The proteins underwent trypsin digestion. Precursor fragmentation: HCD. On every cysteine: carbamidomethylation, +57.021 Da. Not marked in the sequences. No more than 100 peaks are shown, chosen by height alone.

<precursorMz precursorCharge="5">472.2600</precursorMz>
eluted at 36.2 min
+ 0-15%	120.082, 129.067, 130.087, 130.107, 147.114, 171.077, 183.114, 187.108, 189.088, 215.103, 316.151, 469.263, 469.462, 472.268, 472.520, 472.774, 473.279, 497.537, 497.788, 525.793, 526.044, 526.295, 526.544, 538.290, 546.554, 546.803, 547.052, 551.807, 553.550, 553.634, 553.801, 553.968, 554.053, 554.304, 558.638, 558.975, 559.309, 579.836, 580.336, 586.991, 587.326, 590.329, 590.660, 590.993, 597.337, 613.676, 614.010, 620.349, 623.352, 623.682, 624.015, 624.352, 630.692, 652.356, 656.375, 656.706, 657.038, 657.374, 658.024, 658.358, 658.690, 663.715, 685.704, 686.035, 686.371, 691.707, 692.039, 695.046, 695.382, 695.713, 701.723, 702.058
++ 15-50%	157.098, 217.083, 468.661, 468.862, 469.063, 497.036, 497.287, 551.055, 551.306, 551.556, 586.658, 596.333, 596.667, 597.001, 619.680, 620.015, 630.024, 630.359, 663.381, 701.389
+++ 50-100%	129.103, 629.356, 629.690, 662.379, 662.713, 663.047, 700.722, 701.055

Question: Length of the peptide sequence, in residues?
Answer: Length: 21 residues.

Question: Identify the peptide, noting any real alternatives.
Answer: GVTDVVITREEAERIRSVAEK
Estimated confidence: 90%

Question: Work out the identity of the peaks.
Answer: y1 at 147.114, y10²⁺ at 579.836, y14³⁺ at 558.638, y15³⁺ at 596.333, y16³⁺ at 629.356, y17³⁺ at 662.379, y18³⁺ at 700.722, b2 at 157.098, y1-NH3 at 130.087, a2 at 129.103, prec-H2O⁵⁺ at 468.661, prec-NH3⁵⁺ at 468.862, SV internal at 187.108, TD-CO internal at 189.088, DV internal at 215.103, TD internal at 217.083, VTD internal at 316.151, a2+i at 130.107, prec-NH3⁵⁺+i at 469.063, prec-NH3⁵⁺+2i at 469.263, prec-NH3⁵⁺+3i at 469.462, y14³⁺+i at 558.975, y14³⁺+2i at 559.309, y10²⁺+i at 580.336, y15³⁺+i at 596.667, y15³⁺+2i at 597.001, y15³⁺+3i at 597.337, y16³⁺+i at 629.690, y16³⁺+2i at 630.024, y16³⁺+3i at 630.359, y17³⁺+i at 662.713, y17³⁺+2i at 663.047, y17³⁺+3i at 663.381, y18³⁺+i at 701.055, y18³⁺+2i at 701.389, y18³⁺+3i at 701.723

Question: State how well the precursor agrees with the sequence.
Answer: Calculated m/z: 472.2615; error: -3.1 ppm.

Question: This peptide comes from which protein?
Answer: 2-oxoglutarate and iron-dependent oxygenase domain-containing protein 3 (OGFOD3, Q6PK18), residues 111 to 131.